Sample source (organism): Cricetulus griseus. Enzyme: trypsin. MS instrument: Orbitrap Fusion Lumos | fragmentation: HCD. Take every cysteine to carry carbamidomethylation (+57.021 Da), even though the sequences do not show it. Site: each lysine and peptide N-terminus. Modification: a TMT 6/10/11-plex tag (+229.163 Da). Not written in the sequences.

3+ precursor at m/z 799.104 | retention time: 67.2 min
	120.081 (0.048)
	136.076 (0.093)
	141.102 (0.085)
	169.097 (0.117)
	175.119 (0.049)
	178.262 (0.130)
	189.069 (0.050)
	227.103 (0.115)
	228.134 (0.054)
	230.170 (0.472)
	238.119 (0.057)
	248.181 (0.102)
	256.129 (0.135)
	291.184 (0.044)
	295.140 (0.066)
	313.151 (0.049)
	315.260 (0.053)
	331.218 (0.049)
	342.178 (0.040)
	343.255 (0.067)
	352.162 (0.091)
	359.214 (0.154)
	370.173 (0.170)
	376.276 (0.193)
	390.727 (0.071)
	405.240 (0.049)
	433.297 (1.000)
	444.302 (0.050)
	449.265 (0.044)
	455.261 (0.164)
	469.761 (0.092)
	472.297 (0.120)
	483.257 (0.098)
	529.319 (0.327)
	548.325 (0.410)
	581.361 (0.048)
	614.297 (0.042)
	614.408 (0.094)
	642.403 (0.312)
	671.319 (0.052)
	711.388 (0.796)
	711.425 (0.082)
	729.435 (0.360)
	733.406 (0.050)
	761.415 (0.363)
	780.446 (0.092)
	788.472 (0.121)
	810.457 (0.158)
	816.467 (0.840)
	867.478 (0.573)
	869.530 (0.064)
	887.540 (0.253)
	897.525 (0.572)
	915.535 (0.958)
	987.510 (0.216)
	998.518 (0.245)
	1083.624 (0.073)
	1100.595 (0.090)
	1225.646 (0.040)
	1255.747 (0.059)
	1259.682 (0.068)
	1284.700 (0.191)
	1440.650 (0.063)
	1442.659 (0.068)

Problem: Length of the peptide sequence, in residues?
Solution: Its length is 20 residues.

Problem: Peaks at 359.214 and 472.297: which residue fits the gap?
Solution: The distance between the peaks is 113.083, which fits the residue mass of leucine or isoleucine (L/I), 113.084.

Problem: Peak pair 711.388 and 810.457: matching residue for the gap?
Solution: The residue mass of valine (V) is 99.068, which matches the gap of 99.069.

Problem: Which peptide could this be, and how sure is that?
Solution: ELGLSSVPASGGLMGVYDGK
Estimated confidence: 99%

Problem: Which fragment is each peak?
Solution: 376.276 is y1+ +K, 433.297 is y2+ +G, 548.325 is y3+ +D, 711.388 is y4+ +Y, 810.457 is y5+ +V, 867.478 is y6+ +G, 998.518 is y7+ +M, 1225.646 is y10+ +GGL, 359.214 is b1+ +E, 472.297 is b2+ +L, 529.319 is b3+ +G, 642.403 is b4+ +L, 729.435 is b5+ +S, 816.467 is b6+ +S, 915.535 is b7+ +V, 1083.624 is b9+ +PA, 1284.700 is b12+ +SGG, 711.425 is b5-H2O+, 897.525 is b7-H2O+, 331.218 is a1+, 444.302 is a2+, 614.408 is a4+, 788.472 is a6+, 887.540 is a7+, 141.102 is internal PA-CO, 169.097 is internal PA, 189.069 is internal MG, 228.134 is internal GGL, 238.119 is internal PAS-H2O, 256.129 is internal PAS, 313.151 is internal PASG, 370.173 is internal PASGG, 483.257 is internal PASGGL, 136.076 is immonium Y, 230.170 is whole tag

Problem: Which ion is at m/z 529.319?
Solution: m/z 529.319: b3+, the first 3 residues (ELG), charge 1+.

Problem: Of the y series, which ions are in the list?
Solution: y1, y2, y3, y4, y5, y6, y7 and y10.

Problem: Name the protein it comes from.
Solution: Prenylcysteine oxidase 1 (Pcyox1, G3HXK8), residues 105 to 124.

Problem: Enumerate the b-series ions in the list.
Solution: b1, b2, b3, b4, b5, b6, b7, b9 and b12.